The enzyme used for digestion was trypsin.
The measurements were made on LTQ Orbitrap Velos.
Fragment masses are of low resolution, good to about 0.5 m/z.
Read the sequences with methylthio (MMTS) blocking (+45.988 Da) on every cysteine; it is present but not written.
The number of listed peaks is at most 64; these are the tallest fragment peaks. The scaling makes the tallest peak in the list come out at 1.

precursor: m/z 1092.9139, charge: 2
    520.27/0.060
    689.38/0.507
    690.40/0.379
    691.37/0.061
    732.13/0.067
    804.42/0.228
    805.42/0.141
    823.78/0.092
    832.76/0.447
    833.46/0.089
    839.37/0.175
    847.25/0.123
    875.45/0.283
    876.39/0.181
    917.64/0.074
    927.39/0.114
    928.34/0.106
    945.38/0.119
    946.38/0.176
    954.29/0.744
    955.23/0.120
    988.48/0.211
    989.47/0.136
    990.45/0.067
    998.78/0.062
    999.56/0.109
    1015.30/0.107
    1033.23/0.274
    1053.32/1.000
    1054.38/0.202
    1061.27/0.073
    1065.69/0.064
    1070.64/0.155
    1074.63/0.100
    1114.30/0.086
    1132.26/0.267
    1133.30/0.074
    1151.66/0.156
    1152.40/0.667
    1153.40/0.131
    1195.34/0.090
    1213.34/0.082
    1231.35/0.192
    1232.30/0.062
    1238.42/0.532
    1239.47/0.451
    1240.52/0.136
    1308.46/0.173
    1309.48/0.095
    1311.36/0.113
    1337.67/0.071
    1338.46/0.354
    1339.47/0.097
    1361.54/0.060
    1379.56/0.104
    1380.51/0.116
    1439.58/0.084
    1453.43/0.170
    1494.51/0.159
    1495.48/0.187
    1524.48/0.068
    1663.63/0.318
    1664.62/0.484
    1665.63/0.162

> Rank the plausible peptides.
ADDEDDADWVVDCSEEAVR
ID confidence: fairly high

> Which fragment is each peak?
732.13 b7 | 839.37 y7 | 847.25 b8 | 954.29 y8 | 955.23 y8 M+1 | 1015.30 b9-18 | 1033.23 b9 | 1053.32 y9 | 1054.38 y9 M+1 | 1114.30 b10-18 | 1132.26 b10 | 1133.30 b10 M+1 | 1152.40 y10 | 1153.40 y10 M+1 | 1213.34 b11-18 | 1231.35 b11 | 1232.30 b11 M+1 | 1338.46 y11 | 1339.47 y11 M+1 | 1453.43 y12 | 1495.48 b13 | 1524.48 y13

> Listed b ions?
b7, b8, b9, b10, b11 and b13.

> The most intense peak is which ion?
m/z 1053.32 corresponds to y9, i.e. the last 9 residues (VDCSEEAVR), charge 1+.

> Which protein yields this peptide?
Eukaryotic translation initiation factor 5 (BEMITA_LOCUS11206, A0A9P0AL10), residues 202 to 220.